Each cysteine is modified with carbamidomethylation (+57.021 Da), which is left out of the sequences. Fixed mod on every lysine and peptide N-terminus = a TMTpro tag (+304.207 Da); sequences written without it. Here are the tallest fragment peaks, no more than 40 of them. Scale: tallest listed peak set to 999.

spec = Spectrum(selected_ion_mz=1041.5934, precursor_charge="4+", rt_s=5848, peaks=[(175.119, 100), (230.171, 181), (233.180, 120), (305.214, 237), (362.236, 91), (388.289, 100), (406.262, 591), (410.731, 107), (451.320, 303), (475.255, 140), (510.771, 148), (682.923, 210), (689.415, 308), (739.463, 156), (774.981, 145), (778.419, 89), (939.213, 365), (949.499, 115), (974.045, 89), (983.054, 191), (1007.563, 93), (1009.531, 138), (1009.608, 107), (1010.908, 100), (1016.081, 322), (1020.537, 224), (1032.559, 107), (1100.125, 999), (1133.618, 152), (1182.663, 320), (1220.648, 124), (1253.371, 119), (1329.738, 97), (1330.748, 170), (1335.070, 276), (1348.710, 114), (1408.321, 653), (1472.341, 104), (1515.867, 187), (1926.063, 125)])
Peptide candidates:
1. TPSVMEALSQPSKPAPPGISQIRPPPLPPQPPSR: high
PTMs: only the fixed ones; Precursor error: +5.4 ppm; Intensity explained: 67%; Cleavages seen: 12 of 33; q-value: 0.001; Protein's organism: Homo sapiens; Measured neutral mass: 4162.344 Da; Stretches of unproven order: P2-V4, M5-E6, P11-K13, P14-A15, P16-R23, P24-L27, P28-S33
Assignments:
y1 175.119
whole tag 305.214
b1 406.262
b4 689.415
y7 778.419
y24^3 939.213
b6 949.499
b13-18^2 974.045
b13^2 983.054
y19-17^2 1007.563
y26^3 1010.908
y19^2 1016.081
b7 1020.537
y21^2 1100.125
b8 1133.618
y11 1182.663
b9 1220.648
y33^3 1253.371
b10 1348.710
y24^2 1408.321
y25^2 1472.341
y26^2 1515.867

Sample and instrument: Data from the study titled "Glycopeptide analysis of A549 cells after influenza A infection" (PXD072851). Conditions of this sample: organism: Homo sapiens; influenza A virus; strain: A549; material: cells; fraction: F13. Proteolysis was carried out with trypsin. Method used for fragmentation: HCD.